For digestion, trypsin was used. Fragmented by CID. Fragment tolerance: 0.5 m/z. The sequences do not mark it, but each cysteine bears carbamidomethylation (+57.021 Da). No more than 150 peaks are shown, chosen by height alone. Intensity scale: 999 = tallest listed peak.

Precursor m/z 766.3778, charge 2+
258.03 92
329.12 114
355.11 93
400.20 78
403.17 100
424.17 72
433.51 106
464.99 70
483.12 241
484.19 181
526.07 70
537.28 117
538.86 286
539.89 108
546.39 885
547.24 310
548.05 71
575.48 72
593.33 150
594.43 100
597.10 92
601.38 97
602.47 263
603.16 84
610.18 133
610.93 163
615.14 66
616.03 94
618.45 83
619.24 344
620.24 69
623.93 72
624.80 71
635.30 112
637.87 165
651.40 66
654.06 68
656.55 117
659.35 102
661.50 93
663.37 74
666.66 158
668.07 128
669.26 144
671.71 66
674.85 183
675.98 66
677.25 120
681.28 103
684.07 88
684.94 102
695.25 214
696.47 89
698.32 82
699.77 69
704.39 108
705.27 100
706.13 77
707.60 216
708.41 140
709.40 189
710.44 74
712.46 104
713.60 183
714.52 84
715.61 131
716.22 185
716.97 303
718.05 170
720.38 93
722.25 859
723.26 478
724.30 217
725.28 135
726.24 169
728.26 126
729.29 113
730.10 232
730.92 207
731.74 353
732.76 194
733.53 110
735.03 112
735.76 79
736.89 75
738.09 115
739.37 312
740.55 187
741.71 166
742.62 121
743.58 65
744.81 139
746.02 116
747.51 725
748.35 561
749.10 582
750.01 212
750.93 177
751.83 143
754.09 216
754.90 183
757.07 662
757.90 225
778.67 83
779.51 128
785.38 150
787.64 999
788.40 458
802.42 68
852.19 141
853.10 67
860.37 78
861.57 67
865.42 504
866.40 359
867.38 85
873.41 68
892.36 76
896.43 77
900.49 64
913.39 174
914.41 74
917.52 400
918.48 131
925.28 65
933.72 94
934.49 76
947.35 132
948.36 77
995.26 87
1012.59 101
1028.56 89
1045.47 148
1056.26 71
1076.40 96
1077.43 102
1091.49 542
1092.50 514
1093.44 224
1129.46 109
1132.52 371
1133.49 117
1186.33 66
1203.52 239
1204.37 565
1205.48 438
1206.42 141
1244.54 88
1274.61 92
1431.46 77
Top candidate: AWAASQGIQSEDLR
Confidence: almost certain, 99%
Molecular formula: C65H102N20O23 | Share of listed intensity explained: 17% | Cleavages seen: 10 of 13 | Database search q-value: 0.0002 | Measured neutral mass: 1530.741 Da | Residues whose order the peaks leave open: A1-W2, S10-E11, L13-R14
Fragment annotation:
mz,ion
258.03,b2
329.12,b3
400.20,b4
403.17,y3
615.14,b6
619.24,y5
620.24,y5 isotope
747.51,y6
757.07,parent-H2O^2+
785.38,b8
860.37,y7
896.43,b9-NH3
900.49,y8-NH3
913.39,b9
914.41,b9 isotope
917.52,y8
918.48,y8 isotope
1045.47,y9
1129.46,b11
1132.52,y10
1133.49,y10 isotope
1203.52,y11
1244.54,b12
1274.61,y12